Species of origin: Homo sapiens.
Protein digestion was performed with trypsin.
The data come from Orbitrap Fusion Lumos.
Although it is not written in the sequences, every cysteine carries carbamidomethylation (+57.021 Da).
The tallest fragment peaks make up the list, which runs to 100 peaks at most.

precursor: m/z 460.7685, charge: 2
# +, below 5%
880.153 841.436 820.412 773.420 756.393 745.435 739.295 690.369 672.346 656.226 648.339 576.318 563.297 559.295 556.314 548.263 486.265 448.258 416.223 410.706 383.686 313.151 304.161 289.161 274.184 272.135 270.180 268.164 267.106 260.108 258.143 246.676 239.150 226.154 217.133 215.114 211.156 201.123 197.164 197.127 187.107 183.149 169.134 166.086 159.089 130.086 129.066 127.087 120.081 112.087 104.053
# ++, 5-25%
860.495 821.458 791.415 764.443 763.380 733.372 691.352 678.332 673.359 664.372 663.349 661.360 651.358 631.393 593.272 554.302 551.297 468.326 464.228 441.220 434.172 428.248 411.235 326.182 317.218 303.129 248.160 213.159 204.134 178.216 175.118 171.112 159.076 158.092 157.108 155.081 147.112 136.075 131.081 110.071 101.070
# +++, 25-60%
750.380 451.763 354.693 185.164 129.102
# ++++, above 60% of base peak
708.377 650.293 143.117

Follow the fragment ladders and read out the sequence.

The precursor's neutral mass is 919.522 Da, given m/z 460.7685 and charge 2+.

The y series goes from the C-terminus, and its starting value is water plus a proton (19.018):
y1 175.118: +156.100 = R
y2 304.161: +129.043 = E
y3 441.220: +137.059 = H
y4 554.302: +113.082 = L/I
y5 651.358: +97.056 = P
y6 708.377: +57.019 = G
y7 821.458: +113.081 = L/I
Intact peptide (MH+) less the final y ion: 99.07 = V

Series: b; read from: N-terminus; start: a proton (1.007):
b2 213.159: +212.152 = possibly L/I + V (order not shown)
b3 270.180: +57.021 = G

VLGPIHER matches; calculated mass 919.524 Da. The mass differences alone cannot distinguish L from I.

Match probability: 99%
Fragment assignments: 110.071 -> Imm-H, 112.087 -> Imm-R-NH3, 157.108 -> y1-H2O, 158.092 -> y1-NH3, 175.118 -> y1, 185.164 -> a2, 213.159 -> b2, 268.164 -> int(LGP), 270.180 -> b3, 304.161 -> y2, 326.182 -> y5++, 354.693 -> y6++, 411.235 -> y7++, 441.220 -> y3, 451.763 -> prec-H2O++, 554.302 -> y4, 651.358 -> y5, 690.369 -> y6-H2O, 691.352 -> y6-NH3, 708.377 -> y6, 821.458 -> y7
Looks chimeric with: SAIGEGMTR, 2+, precursor 461.23. Ions: 159.076 -> b2, 464.228 -> y4, 593.272 -> y5, 650.293 -> y6, 763.380 -> y7